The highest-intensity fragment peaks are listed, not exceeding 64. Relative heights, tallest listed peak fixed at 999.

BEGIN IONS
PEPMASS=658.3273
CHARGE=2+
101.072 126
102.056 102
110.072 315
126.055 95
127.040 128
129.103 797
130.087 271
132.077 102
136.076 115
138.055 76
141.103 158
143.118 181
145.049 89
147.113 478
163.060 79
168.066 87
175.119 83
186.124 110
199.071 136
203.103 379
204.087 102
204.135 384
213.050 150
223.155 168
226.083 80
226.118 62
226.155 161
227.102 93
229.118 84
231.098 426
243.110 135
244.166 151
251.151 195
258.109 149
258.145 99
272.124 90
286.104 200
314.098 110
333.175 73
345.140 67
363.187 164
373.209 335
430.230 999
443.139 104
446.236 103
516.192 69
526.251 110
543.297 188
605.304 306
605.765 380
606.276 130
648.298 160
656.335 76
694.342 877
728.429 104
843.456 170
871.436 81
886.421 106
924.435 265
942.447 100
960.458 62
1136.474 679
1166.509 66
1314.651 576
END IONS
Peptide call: TENQDGKIPE[+57.0215]K
Estimated confidence: 70%
Other candidates: none
Peak labels: [(430.230, "y3"), (129.103, "y1-H2O"), (147.113, "y1"), (231.098, "b2"), (203.103, "a2"), (130.087, "y1-NH3"), (843.456, "y7"), (101.072, "Imm-Q"), (886.421, "b8"), (728.429, "y6"), (102.056, "Imm-E"), (333.175, "y2"), (345.140, "b3")]

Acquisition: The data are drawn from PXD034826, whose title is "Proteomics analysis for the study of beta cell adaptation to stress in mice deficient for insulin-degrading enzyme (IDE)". Sample from Mus musculus. Sample conditions: strain: NOD; material: pancreatic islets. Protein digestion was performed with trypsin. Measurements were performed with timsTOF as the instrument. Where isotope peaks gave a fragment's charge, it was converted to its singly charged m/z.